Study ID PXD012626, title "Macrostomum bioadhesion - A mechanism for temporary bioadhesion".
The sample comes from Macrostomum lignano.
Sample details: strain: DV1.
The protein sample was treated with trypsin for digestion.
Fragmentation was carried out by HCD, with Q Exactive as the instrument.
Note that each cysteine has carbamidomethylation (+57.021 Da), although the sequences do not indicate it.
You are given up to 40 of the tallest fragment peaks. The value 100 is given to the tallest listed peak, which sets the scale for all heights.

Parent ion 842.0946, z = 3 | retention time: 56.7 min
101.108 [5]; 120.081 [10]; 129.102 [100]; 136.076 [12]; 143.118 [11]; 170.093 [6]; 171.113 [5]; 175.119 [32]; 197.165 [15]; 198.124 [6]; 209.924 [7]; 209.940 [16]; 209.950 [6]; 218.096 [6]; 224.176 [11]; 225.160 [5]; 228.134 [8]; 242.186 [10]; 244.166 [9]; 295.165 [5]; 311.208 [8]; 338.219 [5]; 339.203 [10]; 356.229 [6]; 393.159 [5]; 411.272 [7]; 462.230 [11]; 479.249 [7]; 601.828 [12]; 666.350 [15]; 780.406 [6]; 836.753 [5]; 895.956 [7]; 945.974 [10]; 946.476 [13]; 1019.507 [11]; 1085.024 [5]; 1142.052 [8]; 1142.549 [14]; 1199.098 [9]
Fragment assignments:
175.12  y1
462.23  y4
601.83  y10^2
666.35  y11^2
780.41  y13^2
945.97  y16^2
1019.51  y17^2
1085.02  y18^2
1142.05  y19^2
242.19  b2
356.23  b3
224.18  b2-H2O
225.16  b2-NH3
338.22  b3-H2O
339.20  b3-NH3
101.11  a1
393.16  internal-NMF
120.08  imm F
946.48  y16^2 M+1
1142.55  y19^2 M+1
Sequence: KLNMFTTELDELRTQLESAER
Confidence: 0.90
PTMs: none
Elemental formula: C107H178N30O38S
Error: -0.8 ppm
Share of listed intensity explained: 44%
Backbone bonds with an ion: 9 of 20
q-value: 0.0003
Neutral mass: 2523.262 Da